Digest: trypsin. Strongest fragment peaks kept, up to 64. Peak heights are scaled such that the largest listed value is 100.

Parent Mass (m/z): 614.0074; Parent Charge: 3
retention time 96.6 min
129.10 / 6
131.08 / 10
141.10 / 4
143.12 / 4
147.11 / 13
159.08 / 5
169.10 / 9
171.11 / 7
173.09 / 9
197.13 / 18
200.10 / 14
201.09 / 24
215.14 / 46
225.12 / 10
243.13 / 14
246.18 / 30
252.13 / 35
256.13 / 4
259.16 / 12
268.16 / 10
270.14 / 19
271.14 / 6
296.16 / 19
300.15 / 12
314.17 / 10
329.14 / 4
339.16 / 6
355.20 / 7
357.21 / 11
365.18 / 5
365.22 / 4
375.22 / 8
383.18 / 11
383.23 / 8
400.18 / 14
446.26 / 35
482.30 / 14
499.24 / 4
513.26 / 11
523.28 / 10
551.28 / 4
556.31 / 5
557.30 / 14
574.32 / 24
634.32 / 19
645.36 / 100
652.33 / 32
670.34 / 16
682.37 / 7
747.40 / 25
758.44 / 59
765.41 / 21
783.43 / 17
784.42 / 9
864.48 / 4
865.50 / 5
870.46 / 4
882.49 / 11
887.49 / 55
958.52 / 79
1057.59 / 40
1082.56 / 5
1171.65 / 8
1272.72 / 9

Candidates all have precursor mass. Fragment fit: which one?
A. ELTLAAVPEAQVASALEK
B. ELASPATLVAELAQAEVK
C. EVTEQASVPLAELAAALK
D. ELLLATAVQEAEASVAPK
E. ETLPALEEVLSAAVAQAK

Candidate B.

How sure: 99%
Labelled peaks: 645.36 is y6; 958.52 is y9; 758.44 is y7; 887.49 is y8; 215.14 is a2; 1057.59 is y10; 446.26 is y4; 252.13 is int. PAT-H2O; 652.33 is b7-H2O; 246.18 is y2; 201.09 is int. AE; 574.32 is y5; 765.41 is b8-H2O; 296.16 is b3-H2O; 270.14 is int. PAT; 783.43 is b8; 670.34 is b7; 482.30 is int. PATLV; 557.30 is y5-NH3; 200.10 is int. AQ; 400.18 is int. AQAE; 243.13 is b2; 147.11 is y1; 300.15 is int. VAE; 357.21 is y3-H2O; 882.49 is b9; 225.12 is b2-H2O; 131.08 is int. AS-CO; 314.17 is b3; 173.09 is int. AT; 169.10 is int. PA; 383.23 is int. PATL; 375.22 is y3; 171.11 is int. VA; 129.10 is y1-H2O; 159.08 is int. AS; 556.31 is y5-H2O; 870.46 is y8-NH3; 864.48 is b9-H2O; 141.10 is int. PA-CO; 329.14 is int. QAE; 143.12 is int. VA-CO; 551.28 is b6-H2O; 256.13 is int. ASP